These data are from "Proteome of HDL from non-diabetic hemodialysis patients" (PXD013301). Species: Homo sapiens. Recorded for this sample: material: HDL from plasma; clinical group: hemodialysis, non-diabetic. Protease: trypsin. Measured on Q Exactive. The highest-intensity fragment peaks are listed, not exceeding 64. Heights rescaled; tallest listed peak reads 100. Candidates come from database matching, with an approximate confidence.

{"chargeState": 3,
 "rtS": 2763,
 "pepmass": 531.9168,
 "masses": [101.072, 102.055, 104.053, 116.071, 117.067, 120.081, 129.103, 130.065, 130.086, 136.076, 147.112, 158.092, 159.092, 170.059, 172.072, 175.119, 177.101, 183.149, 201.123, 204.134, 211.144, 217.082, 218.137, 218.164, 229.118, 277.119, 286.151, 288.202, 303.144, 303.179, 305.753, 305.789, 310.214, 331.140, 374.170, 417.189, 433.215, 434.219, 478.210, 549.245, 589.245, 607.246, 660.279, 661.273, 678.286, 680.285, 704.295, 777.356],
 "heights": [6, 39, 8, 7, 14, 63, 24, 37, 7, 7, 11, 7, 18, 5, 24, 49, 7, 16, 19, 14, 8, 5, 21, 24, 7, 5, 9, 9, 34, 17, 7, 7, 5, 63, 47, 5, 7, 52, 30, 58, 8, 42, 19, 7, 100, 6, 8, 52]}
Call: [Carbamidomethyl]-SWFEPLVEDMQR
Conf.: 70%
Alternative assignments: none of these (confidence 30%)
Measured neutral mass: 1592.729 Da
Annotated peaks:
| m/z | ion |
|---|---|
| 101.07 | immonium Q |
| 102.06 | immonium E |
| 104.05 | immonium M |
| 117.07 | a1 |
| 120.08 | immonium F |
| 158.09 | y1-NH3 |
| 159.09 | immonium W |
| 175.12 | y1 |
| 183.15 | internal-PL-CO |
| 201.12 | internal-VE-CO |
| 211.14 | internal-PL |
| 229.12 | internal-VE |
| 277.12 | internal-FE |
| 286.15 | y2-NH3 |
| 303.14 | a2 |
| 303.18 | y2 |
| 310.21 | internal-PLV |
| 331.14 | b2 |
| 374.17 | internal-FEP |
| 417.19 | y3-NH3 |
| 434.22 | y3 |
| 478.21 | b3 |
| 549.25 | y4 |
| 589.25 | b4-H2O |
| 607.25 | b4 |
| 660.28 | y5-H2O |
| 678.29 | y5 |
| 704.30 | b5 |
| 777.36 | y6 |